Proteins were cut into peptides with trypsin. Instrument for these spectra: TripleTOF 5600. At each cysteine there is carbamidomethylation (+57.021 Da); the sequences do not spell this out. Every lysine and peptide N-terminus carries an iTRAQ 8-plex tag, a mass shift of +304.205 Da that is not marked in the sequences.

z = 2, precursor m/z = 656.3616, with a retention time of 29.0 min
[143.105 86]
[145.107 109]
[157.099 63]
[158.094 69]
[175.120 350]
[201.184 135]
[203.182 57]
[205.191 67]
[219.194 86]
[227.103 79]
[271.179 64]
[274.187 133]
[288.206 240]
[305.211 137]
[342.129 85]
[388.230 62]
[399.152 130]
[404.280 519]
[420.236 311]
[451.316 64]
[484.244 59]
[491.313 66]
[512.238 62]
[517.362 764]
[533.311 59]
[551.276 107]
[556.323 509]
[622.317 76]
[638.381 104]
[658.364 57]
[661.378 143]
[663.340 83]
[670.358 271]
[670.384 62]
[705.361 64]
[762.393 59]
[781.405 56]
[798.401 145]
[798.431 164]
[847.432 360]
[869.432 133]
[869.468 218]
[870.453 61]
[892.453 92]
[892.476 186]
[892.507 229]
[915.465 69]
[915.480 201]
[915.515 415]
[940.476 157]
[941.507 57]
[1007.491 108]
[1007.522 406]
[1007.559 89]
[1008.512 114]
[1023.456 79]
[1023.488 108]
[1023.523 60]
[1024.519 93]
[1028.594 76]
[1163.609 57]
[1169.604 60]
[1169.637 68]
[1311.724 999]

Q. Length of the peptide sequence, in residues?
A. 8 residues.

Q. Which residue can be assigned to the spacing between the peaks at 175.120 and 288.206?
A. The gap is 113.086, which matches leucine or isoleucine (L/I), residue mass 113.084.

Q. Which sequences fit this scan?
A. DLQFSEIR
Confidence: 0.98

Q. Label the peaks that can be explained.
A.
175.120,y1
288.206,y2
892.476,y7
420.236,b1
533.311,b2
661.378,b3
1024.519,b6
158.094,y1-NH3
271.179,y2-NH3
762.393,y6-NH3
1007.491,b6-NH3
305.211,cleaved tag

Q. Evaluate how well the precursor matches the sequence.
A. m/z (calc) = 656.3641; error = -3.9 ppm.